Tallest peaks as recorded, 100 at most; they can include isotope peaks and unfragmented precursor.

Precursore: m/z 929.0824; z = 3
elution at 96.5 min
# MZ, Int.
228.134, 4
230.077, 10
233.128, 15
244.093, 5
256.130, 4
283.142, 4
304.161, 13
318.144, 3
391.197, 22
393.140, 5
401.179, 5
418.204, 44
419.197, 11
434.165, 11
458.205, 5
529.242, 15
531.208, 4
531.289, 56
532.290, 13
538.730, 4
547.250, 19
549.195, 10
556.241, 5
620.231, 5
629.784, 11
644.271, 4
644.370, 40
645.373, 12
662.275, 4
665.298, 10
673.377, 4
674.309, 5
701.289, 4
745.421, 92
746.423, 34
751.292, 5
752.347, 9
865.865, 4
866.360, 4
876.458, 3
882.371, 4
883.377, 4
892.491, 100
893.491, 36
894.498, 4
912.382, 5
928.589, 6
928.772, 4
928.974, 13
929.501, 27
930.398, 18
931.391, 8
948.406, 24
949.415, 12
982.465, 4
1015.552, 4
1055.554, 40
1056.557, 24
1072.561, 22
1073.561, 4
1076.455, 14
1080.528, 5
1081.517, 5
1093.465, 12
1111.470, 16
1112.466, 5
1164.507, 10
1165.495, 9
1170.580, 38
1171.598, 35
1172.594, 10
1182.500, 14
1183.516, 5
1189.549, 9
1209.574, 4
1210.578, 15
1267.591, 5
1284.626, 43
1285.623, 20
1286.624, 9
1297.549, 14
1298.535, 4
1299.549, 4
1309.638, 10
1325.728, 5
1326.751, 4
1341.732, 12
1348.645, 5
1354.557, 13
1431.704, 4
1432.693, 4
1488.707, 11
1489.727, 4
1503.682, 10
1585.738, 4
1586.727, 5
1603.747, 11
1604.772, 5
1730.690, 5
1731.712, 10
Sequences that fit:
1) TGPYGAN(deam)GTQYADGFNDYFTLLNER	99%
Elemental formula: C124H173N31O43
Mass error: -1.8 ppm
Matched intensity: 70%
Cleavages seen: 18 of 24
From protein: Amino acid/amide ABC transporter substrate-binding protein, HAAT family (Pden_0052, A1AY25)
Protein's organism: Paracoccus denitrificans
Precursor neutral mass: 2784.225 Da
Fragment matches: 228.134 -> a3 | 230.077 -> int(ND) | 244.093 -> int(NE) | 256.130 -> b3 | 304.161 -> y2 | 318.144 -> int(GPY) | 391.197 -> a4 | 393.140 -> int(NDY) | 401.179 -> b4-H2O | 418.204 -> y3 | 419.197 -> b4 | 434.165 -> int(DGFN) | 458.205 -> b5-H2O | 529.242 -> b6-H2O | 531.289 -> y4 | 532.290 -> y4 M+1 | 547.250 -> b6 | 644.271 -> b7-H2O | 644.370 -> y5 | 645.373 -> y5 M+1 | 662.275 -> b7 | 701.289 -> b8-H2O | 745.421 -> y6 | 746.423 -> y6 M+1 | 892.491 -> y7 | 893.491 -> y7 M+1 | 894.498 -> y7 M+2 | 948.406 -> b10 | 949.415 -> b10 M+1 | 1055.554 -> y8 | 1056.557 -> y8 M+1 | 1093.465 -> b11-H2O | 1111.470 -> b11 | 1112.466 -> b11 M+1 | 1164.507 -> b12-H2O | 1165.495 -> b12-NH3 | 1170.580 -> y9 | 1182.500 -> b12 | 1267.591 -> y10-NH3 | 1284.626 -> y10 | 1285.623 -> y10 M+1 | 1286.624 -> y10 M+2 | 1297.549 -> b13 | 1354.557 -> b14 | 1431.704 -> y11 | 1488.707 -> y12 | 1585.738 -> y13-H2O | 1586.727 -> y13-NH3 | 1603.747 -> y13 | 1730.690 -> b17

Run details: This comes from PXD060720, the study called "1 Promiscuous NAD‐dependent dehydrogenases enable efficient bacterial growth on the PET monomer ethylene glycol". Species: Paracoccus denitrificans SD1. The digesting enzyme was trypsin. Instrument used: Orbitrap Exploris 480. Fragmentation used: HCD.